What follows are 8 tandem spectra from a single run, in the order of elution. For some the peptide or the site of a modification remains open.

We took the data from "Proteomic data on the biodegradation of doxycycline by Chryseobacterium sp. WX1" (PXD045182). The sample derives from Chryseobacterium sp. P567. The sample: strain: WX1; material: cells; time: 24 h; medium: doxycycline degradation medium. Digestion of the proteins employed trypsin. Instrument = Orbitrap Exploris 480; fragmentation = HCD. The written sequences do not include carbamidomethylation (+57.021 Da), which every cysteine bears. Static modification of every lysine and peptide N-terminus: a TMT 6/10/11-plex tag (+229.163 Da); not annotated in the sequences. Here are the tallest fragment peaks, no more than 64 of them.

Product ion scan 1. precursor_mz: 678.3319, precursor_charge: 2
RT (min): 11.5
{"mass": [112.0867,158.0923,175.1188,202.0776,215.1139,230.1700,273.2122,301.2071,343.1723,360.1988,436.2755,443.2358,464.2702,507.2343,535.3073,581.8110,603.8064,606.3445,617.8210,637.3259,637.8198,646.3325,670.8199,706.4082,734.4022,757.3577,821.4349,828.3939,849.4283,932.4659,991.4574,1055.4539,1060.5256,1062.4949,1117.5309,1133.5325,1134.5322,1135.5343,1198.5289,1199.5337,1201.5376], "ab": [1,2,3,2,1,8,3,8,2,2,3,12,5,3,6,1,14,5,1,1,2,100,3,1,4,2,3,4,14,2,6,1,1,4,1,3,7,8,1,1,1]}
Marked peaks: 175.12: y1, 360.20: y3, 507.23: y4, 1055.45: y9, 301.21: b1, 464.27: b2, 535.31: b3, 606.34: b4, 734.40: b5, 849.43: b6, 158.09: y1-NH3, 215.11: y2-NH3, 343.17: y3-NH3, 443.24: y4-CH4SO, 757.36: y7-CH4SO, 828.39: y8-CH4SO, 991.46: y9-CH4SO, 932.47: b7-CH4SO, 1060.53: b8-CH4SO, 273.21: a1, 436.28: a2, 706.41: a5, 821.43: a6, 646.33: precursor-CH4SO 2+, 112.09: R-NH3 immonium, 230.17: whole tag
Best candidate: AYAAQDM(ox)QGR
Chance of being right: 99%
PTMs: oxidation on M7

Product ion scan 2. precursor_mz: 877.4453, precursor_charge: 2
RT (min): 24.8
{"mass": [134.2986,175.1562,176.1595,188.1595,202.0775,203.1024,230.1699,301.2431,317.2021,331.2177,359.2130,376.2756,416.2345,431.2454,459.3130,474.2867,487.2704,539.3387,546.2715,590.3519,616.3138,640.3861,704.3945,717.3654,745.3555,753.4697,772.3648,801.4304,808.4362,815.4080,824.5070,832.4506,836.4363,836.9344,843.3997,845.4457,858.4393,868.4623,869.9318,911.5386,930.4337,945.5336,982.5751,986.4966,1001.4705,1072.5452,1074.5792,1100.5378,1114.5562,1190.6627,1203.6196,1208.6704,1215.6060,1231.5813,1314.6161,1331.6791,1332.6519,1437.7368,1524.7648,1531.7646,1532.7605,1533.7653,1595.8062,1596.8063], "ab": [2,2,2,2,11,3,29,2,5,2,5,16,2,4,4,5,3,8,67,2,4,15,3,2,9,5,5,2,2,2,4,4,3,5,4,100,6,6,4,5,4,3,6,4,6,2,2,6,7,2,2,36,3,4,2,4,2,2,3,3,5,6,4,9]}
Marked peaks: 376.28: y1, 359.21: b1, 416.23: b2, 487.27: b3, 616.31: b4, 745.36: b5, 858.44: b6, 986.50: b7, 1100.54: b8, 1231.58: b9, 459.31: y2-CH4SO, 590.35: y3-CH4SO, 704.39: y4-CH4SO, 832.45: y5-CH4SO, 945.53: y6-CH4SO, 1074.58: y7-CH4SO, 1203.62: y8-CH4SO, 1331.68: y10-CH4SO, 1314.62: b10-CH4SO, 331.22: a1, 717.37: a5, 1072.55: a8, 845.45: precursor-CH4SO 2+, 230.17: whole tag
Best candidate: EGAEEIQNMM(ox)K
Chance of being right: 80%
Not ruled out: EGAEEIQNM(ox)MK, 5%
Positional isomers that this scan does not fully resolve.

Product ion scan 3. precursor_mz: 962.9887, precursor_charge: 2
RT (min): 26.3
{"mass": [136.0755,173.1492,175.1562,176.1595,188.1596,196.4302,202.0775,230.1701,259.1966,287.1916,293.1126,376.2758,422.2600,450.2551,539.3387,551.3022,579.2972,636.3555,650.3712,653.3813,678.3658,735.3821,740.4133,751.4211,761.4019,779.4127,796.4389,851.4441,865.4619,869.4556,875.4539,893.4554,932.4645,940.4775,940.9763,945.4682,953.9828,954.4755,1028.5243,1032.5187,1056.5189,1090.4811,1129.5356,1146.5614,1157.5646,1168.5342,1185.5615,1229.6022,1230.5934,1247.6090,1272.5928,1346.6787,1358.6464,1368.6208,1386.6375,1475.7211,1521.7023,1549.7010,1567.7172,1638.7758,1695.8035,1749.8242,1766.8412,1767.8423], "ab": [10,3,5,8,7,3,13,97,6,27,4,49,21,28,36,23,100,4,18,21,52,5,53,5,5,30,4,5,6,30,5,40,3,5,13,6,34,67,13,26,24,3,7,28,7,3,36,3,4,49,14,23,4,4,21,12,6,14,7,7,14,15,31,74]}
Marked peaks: 376.28: y1, 539.34: y2, 653.38: y3, 740.41: y4, 869.46: y5, 1032.52: y6, 1146.56: y7, 1247.61: y8, 1346.68: y9, 1475.72: y10, 1638.78: y11, 287.19: b1, 450.26: b2, 579.30: b3, 678.37: b4, 779.41: b5, 893.46: b6, 1056.52: b7, 1185.56: b8, 1272.59: b9, 1386.64: b10, 1549.70: b11, 636.36: y3-NH3, 851.44: y5-H2O, 1129.54: y7-NH3, 1229.60: y8-H2O, 1230.59: y8-NH3, 761.40: b5-H2O, 1168.53: b8-NH3, 1368.62: b10-H2O, 259.20: a1, 422.26: a2, 551.30: a3, 650.37: a4, 751.42: a5, 865.46: a6, 1028.52: a7, 1157.56: a8, 1358.65: a10, 1521.70: a11, 953.98: precursor-H2O 2+, 954.48: precursor-NH3 2+, 293.11: int(YE), 136.08: Y immonium, 230.17: whole tag
Best candidate: GYEVTNYESNYK
Chance of being right: 99%
PTMs: only the fixed ones

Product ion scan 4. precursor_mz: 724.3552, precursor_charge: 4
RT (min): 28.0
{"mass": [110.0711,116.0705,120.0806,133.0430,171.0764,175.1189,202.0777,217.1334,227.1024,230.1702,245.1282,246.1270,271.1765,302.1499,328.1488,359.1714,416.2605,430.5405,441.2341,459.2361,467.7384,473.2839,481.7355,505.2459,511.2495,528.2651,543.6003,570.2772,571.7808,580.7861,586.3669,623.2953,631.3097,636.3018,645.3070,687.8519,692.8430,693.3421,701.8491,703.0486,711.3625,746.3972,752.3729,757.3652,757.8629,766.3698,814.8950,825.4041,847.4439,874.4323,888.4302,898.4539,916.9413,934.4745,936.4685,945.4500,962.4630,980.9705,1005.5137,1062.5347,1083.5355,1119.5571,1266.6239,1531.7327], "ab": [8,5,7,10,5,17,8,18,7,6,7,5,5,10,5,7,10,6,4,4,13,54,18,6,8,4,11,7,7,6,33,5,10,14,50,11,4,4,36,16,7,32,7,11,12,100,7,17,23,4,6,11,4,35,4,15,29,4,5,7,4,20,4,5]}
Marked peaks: 175.12: y1, 416.26: y4, 473.28: y5, 586.37: y6, 746.40: y7, 847.44: y8, 934.47: y9, 467.74: y9 2+, 1005.51: y10, 1062.53: y11, 1119.56: y12, 1266.62: y13, 711.36: b4, 825.40: b5, 962.46: b6, 481.74: b6 2+, 580.79: b8 2+, 645.31: b9 2+, 430.54: b9 3+, 701.85: b10 2+, 1531.73: b11, 766.37: b11 2+, 511.25: b11 3+, 814.90: b12 2+, 543.60: b12 3+, 888.43: b13 2+, 916.94: b14 2+, 945.45: b15 2+, 980.97: b16 2+, 271.18: y2-NH3, 571.78: b8-H2O 2+, 636.30: b9-H2O 2+, 692.84: b10-H2O 2+, 757.37: b11-H2O 2+, 757.86: b11-NH3 2+, 217.13: int(PF-CO), 227.10: int(EP), 245.13: int(PF), 302.15: int(PFG), 328.15: int(PTE), 359.17: int(PFGG), 441.23: int(PTEI), 570.28: int(PTEIE), 110.07: H immonium, 120.08: F immonium, 133.04: C(cam) immonium, 230.17: whole tag, 693.34: b10-H2O 2+ M+1
Best candidate: NETHNHPTEIEPFGGASTCLGGAIR
Chance of being right: 99%
PTMs: only the fixed ones

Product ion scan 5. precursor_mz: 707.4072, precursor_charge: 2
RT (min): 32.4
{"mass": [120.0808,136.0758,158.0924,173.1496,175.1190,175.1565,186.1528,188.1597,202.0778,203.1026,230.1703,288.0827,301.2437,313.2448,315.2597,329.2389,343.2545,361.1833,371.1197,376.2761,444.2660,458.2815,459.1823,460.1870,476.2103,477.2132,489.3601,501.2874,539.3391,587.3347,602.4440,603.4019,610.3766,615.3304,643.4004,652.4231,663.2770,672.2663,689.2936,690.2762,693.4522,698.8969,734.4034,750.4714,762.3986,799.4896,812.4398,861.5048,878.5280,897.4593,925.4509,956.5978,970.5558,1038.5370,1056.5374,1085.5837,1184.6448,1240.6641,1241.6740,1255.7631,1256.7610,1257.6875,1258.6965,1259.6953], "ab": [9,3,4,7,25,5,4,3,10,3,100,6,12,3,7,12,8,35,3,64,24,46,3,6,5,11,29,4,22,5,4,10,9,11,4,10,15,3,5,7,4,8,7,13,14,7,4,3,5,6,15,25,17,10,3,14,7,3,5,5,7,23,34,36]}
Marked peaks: 376.28: y1, 489.36: y2, 652.42: y3, 799.49: y4, 970.56: y6, 1085.58: y7, 329.24: b1, 444.27: b2, 501.29: b3, 615.33: b4, 762.40: b5, 1038.54: b7, 301.24: a1, 587.33: a4, 734.40: a5, 698.90: precursor-NH3 2+, 120.08: F immonium, 136.08: Y immonium, 230.17: whole tag
Best candidate: VDGNFYLK
Chance of being right: 99%
PTMs: only the fixed ones

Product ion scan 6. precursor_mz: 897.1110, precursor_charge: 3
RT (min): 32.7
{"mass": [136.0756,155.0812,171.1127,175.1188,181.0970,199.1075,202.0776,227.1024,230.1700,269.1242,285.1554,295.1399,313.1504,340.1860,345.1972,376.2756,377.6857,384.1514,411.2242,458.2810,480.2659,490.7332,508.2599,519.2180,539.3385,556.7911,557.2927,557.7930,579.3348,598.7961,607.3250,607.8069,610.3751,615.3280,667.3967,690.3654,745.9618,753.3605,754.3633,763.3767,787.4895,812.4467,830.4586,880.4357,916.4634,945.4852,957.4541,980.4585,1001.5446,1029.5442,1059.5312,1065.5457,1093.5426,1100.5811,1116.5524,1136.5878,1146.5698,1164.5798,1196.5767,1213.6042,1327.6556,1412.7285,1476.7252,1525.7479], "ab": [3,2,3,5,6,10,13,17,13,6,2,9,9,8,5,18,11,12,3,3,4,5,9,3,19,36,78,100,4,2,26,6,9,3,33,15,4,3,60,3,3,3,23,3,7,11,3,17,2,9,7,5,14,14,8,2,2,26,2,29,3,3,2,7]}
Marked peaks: 376.28: y1, 539.34: y2, 610.38: y3, 667.40: y4, 830.46: y5, 945.49: y6, 1059.53: y7, 1116.55: y8, 1213.60: y9, 1327.66: y10, 1525.75: y12, 763.38: y12 2+, 345.20: b1, 508.26: b2, 607.33: b3, 754.36: b4, 980.46: b6, 1093.54: b7, 1164.58: b8, 1476.73: b11, 1196.58: y9-NH3, 598.80: y9-NH3 2+, 690.37: b4-CH4SO, 916.46: b6-CH4SO, 1029.54: b7-CH4SO, 1100.58: b8-CH4SO, 1146.57: b8-H2O, 1412.73: b11-CH4SO, 480.27: a2, 579.33: a3, 1065.55: a7, 1136.59: a8, 155.08: int(PG), 171.11: int(PT-CO), 181.10: int(PT-H2O), 199.11: int(PT), 227.10: int(PE), 269.12: int(NPG), 295.14: int(PTN-H2O), 313.15: int(PTN), 340.19: int(PEL), 384.15: int(PGND), 411.22: int(PELA), 136.08: Y immonium, 230.17: whole tag
Best candidate: DYVM(ox)PELAPTNPGNDYGAYK
Chance of being right: 99%
PTMs: oxidation on M4

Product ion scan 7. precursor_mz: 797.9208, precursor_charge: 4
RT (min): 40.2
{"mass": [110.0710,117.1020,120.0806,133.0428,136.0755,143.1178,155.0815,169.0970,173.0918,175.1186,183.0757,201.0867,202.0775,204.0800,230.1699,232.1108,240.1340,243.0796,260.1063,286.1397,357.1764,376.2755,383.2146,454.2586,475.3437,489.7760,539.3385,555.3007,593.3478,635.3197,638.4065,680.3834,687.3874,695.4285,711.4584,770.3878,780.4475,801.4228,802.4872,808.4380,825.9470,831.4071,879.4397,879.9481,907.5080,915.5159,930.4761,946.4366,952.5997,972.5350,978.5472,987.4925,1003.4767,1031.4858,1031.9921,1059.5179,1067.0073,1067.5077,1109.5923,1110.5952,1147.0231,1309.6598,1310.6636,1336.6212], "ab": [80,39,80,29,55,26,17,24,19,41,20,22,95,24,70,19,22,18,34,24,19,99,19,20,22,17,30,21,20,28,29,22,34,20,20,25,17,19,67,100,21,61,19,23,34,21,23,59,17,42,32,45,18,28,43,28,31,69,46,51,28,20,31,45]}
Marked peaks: 376.28: y1, 475.34: y2, 638.41: y3, 695.43: y4, 915.52: y6, 972.54: y7, 555.30: y8 2+, 593.35: b3, 680.38: b4, 808.44: b5, 907.51: b6, 978.55: b7, 1109.59: b8, 780.45: a5, 110.07: H immonium, 136.08: Y immonium, 230.17: whole tag, 1110.60: b8 M+1
Best candidate: LYSSQVAMDTTIEAVQIHGGYGYVK
Chance of being right: 99%
PTMs: only the fixed ones

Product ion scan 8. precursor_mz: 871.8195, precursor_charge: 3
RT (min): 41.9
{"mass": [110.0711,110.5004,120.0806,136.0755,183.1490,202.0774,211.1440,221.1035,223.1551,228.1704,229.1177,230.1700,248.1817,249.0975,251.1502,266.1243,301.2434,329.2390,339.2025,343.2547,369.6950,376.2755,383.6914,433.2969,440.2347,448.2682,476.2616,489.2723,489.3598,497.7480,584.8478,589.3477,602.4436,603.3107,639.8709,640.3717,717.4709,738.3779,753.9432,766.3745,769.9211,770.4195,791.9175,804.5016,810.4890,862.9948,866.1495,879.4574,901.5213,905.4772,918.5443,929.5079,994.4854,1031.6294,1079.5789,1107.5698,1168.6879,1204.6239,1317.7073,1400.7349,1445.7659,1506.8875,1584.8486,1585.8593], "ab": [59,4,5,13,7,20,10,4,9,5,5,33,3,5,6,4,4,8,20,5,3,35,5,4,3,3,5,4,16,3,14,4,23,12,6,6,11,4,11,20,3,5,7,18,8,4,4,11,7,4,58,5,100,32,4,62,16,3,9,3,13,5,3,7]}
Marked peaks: 376.28: y1, 489.36: y2, 602.44: y3, 717.47: y4, 804.50: y5, 918.54: y6, 1031.63: y7, 1168.69: y8, 584.85: y8 2+, 1506.89: y11, 753.94: y11 2+, 810.49: y12 2+, 329.24: b1, 489.27: b2, 603.31: b3, 766.37: b4, 879.46: b5, 994.49: b6, 1107.57: b7, 1204.62: b8, 1317.71: b9, 1445.77: b10, 791.92: b11 2+, 905.48: b13 2+, 901.52: y6-NH3, 639.87: y9-H2O 2+, 301.24: a1, 738.38: a4, 1079.58: a7, 866.15: precursor-NH3 3+, 183.15: int(IP-CO), 211.14: int(IP), 223.16: int(HI-CO), 229.12: int(ID), 251.15: int(HI), 266.12: int(QH), 339.20: int(PLQ), 476.26: int(PLQH), 589.35: int(PLQHI), 110.07: H immonium, 136.08: Y immonium, 230.17: whole tag, 640.37: y9-H2O 2+ M+1
Best candidate: VCNYIDIPLQHINSDLLK
Chance of being right: 99%
PTMs: only the fixed ones